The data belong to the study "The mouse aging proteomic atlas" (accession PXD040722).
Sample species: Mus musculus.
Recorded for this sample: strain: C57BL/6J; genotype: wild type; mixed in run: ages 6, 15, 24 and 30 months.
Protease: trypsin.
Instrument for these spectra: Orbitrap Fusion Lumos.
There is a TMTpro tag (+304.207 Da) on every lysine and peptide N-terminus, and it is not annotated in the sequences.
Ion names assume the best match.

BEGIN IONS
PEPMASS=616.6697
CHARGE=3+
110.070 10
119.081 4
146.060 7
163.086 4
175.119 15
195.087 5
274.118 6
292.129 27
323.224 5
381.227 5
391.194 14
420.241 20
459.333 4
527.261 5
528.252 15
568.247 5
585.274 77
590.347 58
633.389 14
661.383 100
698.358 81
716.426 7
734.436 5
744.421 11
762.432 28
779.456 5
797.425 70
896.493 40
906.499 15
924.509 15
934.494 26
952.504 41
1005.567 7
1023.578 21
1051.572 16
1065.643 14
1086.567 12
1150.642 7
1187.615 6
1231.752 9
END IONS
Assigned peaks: [(175.119, "y(1)+"), (391.194, "y(3)+"), (528.252, "y(4)+"), (585.274, "y(5)+"), (698.358, "y(6)+"), (797.425, "y(7)+"), (896.493, "y(8)+"), (1086.567, "y(9)+"), (1187.615, "y(10)+"), (420.241, "b(1)+"), (590.347, "b(3)+"), (661.383, "b(4)+"), (762.432, "b(5)+"), (952.504, "b(6)+"), (1051.572, "b(7)+"), (1150.642, "b(8)+"), (568.247, "y(5)-NH3+"), (744.421, "b(5)-H2O+"), (934.494, "b(6)-H2O+"), (633.389, "a(4)+"), (734.436, "a(5)+"), (924.509, "a(6)+"), (1023.578, "a(7)+"), (195.087, "internal-GH"), (274.118, "internal-TW(+3.99)-H2O"), (292.129, "internal-TW(+3.99)"), (110.070, "Imm-H")]
Call: DLGATW(+3.99)VVLGHSER (confidence 90%)
Modifications: oxidation to kynurenine on W6 | Elemental formula: C75[13C]7H131N21[15N]2O25 | Monoisotopic mass: 1846.9862 Da | Explained intensity: 89% | Backbone bonds with an ion: 11 of 13 | Protein match: Triosephosphate isomerase (Tpi1, P17751) | Location: 86-99 | Taxon: Mus musculus